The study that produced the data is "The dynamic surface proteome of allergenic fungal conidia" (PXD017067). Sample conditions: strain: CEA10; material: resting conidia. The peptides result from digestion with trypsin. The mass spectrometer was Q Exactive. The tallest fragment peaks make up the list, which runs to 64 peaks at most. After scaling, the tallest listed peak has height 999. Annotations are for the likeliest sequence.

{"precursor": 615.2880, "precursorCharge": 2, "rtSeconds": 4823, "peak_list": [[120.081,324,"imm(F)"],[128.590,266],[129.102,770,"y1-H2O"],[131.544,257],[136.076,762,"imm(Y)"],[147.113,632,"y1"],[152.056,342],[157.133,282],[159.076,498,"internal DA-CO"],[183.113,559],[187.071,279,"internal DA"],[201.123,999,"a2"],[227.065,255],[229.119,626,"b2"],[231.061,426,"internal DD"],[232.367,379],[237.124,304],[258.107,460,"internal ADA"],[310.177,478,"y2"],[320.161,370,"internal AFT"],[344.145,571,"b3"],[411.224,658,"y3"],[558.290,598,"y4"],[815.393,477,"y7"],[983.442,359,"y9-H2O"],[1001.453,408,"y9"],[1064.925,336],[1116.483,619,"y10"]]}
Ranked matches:
#1 IDDADAAFTYK (confidence 99%)
Explained intensity: 78% | Bond coverage: 8 of 10 | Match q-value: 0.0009 | Protein: Class II aldolase/adducin domain protein (AFUA_3G01330, Q4WFR1)